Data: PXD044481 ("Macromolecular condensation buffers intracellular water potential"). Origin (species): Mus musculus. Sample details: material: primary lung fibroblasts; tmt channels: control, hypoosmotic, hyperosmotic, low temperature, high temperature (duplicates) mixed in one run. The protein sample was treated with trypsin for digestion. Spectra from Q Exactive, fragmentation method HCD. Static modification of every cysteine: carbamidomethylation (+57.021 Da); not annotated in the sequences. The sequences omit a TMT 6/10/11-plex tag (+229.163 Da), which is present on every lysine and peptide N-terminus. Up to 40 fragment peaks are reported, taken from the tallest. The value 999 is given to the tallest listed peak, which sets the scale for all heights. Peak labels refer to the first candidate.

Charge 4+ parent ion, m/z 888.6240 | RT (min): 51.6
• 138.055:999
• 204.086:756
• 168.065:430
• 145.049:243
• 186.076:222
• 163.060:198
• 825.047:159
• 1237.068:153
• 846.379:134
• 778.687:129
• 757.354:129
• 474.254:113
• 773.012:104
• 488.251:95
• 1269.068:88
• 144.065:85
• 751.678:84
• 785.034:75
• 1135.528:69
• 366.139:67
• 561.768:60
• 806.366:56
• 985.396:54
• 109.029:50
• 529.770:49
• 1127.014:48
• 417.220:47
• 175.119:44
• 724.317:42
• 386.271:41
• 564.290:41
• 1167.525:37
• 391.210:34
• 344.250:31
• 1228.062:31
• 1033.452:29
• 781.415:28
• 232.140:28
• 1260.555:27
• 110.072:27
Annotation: 110.072 is immonium H, 138.055 is HexNAc fragment oxonium, 144.065 is HexNAc fragment oxonium, 168.065 is HexNAc-2H2O oxonium, 175.119 is y1, 186.076 is HexNAc-H2O oxonium, 204.086 is HexNAc oxonium, 232.140 is y2, 366.139 is HexHexNAc oxonium, 386.271 is b1, 391.210 is b4²⁺, 417.220 is y4, 488.251 is b6²⁺, 561.768 is b7²⁺, 564.290 is y5, 724.317 is y6, 778.687 is Y0³⁺, 781.415 is b4, 846.379 is Y1³⁺, 985.396 is y8, 1167.525 is Y0²⁺, 1269.068 is Y1²⁺
Sequences that fit:
1. RHEEGHM[+15.9949]LN[+1216.4229]CTCFGQGR as its M+1 isotope: 90%
Modifications: oxidation on M7 and an N-glycan of composition HexNAc2Hex5 on N9
Molecular formula: C137[13C]4H225N34[15N]O65S3
Explained intensity: 68%
Cleavages seen: 10 of 16
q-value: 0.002
Protein: Fibronectin (Fn1, P11276)
Protein's organism: Mus musculus
Stretches of unproven order: H2-E4, G5-H6, L8-N9, C10-T11, G14-Q15